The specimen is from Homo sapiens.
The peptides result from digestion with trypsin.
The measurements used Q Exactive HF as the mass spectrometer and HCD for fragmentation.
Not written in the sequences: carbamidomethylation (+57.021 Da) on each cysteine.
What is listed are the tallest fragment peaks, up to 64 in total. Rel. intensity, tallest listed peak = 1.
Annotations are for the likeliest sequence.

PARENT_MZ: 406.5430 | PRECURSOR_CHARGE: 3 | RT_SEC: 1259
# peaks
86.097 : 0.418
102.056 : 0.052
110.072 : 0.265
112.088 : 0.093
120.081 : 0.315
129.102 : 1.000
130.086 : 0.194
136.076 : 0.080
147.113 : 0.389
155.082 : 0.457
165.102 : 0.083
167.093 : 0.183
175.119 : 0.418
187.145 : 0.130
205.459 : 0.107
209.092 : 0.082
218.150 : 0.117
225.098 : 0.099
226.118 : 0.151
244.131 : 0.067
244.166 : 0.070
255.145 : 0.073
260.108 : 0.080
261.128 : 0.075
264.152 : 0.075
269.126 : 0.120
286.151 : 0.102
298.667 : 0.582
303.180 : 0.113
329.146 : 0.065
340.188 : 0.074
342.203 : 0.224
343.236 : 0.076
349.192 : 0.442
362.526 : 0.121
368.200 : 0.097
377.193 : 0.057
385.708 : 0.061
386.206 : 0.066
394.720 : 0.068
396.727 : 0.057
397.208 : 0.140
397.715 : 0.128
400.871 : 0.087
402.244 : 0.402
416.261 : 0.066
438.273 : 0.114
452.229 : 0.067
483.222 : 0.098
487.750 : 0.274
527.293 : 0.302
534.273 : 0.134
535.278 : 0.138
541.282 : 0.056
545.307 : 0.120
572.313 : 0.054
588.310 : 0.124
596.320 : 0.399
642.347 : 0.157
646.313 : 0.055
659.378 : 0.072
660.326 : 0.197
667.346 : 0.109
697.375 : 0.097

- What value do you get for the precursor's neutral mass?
  It is 1216.607 Da, since (m/z − 1.00728) × 3 gives that value.

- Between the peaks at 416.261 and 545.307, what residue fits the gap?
  gap=129.046; residue=glutamate (E); residue mass=129.043

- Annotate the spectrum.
  175.12 [y1+ +R], 416.26 [y3+ +QI], 545.31 [y4+ +E], 660.33 [y5+ +D], 394.72 [y6++ +K], 452.23 [y7++ +D], 487.75 [y8++ +A], 368.20 [y9+++ +K], 244.13 [b2+ +DK], 527.29 [y4-H2O+], 264.15 [y4-H2O++], 385.71 [y6-H2O++], 386.21 [y6-NH3++], 226.12 [b2-H2O+], 400.87 [prec-NH3+++], 86.10 [immonium L/I], 102.06 [immonium E], 112.09 [immonium R-NH3]

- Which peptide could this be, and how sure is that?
  DKADKDEQIR
Posterior probability: 0.98